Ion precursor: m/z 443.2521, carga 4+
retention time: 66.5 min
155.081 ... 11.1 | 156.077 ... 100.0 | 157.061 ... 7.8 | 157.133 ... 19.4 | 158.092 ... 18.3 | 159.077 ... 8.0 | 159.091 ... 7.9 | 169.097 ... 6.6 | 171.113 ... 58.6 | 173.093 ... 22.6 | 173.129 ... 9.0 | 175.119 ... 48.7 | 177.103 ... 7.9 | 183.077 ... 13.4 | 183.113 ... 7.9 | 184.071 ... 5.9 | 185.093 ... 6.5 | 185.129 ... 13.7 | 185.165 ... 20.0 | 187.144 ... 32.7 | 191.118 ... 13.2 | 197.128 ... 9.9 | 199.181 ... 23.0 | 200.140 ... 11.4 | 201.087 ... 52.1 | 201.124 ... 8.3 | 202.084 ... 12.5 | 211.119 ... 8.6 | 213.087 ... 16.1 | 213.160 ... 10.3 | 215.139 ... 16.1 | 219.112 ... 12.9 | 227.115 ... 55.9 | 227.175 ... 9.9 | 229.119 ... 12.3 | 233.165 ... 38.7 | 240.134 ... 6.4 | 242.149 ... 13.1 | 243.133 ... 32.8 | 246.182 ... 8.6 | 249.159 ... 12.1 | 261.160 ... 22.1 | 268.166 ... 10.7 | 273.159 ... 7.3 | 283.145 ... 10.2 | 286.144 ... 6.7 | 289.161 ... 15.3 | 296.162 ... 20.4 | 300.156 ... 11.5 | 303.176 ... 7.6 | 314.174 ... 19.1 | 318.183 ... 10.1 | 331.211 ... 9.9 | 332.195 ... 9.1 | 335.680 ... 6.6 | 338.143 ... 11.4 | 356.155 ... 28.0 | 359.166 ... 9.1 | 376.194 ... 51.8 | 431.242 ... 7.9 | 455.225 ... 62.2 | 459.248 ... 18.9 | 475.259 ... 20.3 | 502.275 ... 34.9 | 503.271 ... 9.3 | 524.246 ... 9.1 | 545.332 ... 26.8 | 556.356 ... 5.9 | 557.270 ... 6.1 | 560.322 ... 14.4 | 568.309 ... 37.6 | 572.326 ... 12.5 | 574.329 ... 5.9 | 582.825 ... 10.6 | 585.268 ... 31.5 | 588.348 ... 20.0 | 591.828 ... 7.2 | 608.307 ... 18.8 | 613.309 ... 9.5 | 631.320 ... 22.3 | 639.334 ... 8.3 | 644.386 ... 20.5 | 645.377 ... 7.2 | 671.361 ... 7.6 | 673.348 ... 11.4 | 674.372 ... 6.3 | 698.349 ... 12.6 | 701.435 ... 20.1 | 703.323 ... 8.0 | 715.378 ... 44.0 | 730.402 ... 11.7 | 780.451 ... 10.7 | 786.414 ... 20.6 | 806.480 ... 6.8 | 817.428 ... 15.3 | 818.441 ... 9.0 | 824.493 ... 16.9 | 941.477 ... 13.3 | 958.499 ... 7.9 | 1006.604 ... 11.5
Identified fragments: {"158.09": "y1-NH3", "175.12": "y1", "289.16": "y3", "359.17": "b3", "376.19": "y4", "475.26": "y5", "557.27": "a5", "582.83": "b11-H2O^2", "585.27": "b5", "588.35": "y6", "591.83": "b11^2", "698.35": "b6", "701.44": "y7", "941.48": "b9"}
Candidates: {"SDRPELTAAKIIVSGGR": "almost certain"}
Theoretical neutral mass: 1768.9795 Da | Precursor error: -0.1 ppm | Share of listed intensity explained: 16% | Bonds covered: 10 of 16 | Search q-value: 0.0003 | From protein: Electron transfer flavoprotein subunit alpha (etfA, Q1LQF2) | Protein positions: 186-202 | Species: Cupriavidus metallidurans | Neutral mass: 1768.979 Da

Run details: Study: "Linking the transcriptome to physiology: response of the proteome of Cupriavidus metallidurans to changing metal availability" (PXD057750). The sample material stems from Cupriavidus metallidurans CH34. Sample details: medium: Tris-buffered mineral salt medium with sodium gluconate. For digestion, trypsin was used. Mass spectrometer Orbitrap Exploris 480, fragmentation HCD.